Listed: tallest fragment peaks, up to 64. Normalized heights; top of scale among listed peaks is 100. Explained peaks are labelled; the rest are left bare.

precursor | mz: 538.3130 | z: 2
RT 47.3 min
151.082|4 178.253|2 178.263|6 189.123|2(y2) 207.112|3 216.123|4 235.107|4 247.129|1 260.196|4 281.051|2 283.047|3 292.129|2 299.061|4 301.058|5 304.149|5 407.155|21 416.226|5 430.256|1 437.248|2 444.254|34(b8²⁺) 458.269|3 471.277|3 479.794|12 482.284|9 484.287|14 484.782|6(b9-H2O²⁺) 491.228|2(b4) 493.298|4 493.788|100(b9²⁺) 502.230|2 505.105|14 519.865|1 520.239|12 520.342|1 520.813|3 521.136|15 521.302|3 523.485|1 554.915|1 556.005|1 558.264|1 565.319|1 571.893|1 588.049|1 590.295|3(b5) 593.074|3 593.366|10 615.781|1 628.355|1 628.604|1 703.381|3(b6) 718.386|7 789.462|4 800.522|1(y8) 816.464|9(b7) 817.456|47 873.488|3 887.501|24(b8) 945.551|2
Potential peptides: {"M[+15.9949]QSKVLLAVA": "very strong"}
Calculated mass: 1074.6107 Da; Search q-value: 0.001; Source protein: Vascular endothelial growth factor receptor 2 (KDR, P35968); Location: 1-10; Taxon: Homo sapiens

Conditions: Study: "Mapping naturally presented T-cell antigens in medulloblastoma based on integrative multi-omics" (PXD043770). This one is from Homo sapiens. Recorded for this sample: material: brain tumor tissue; clinical group: medulloblastoma; extract: HLA class I immunoprecipitation (W6/32). Digestion protocol: none (no protease). Run on Orbitrap Fusion Lumos, fragmented with CID.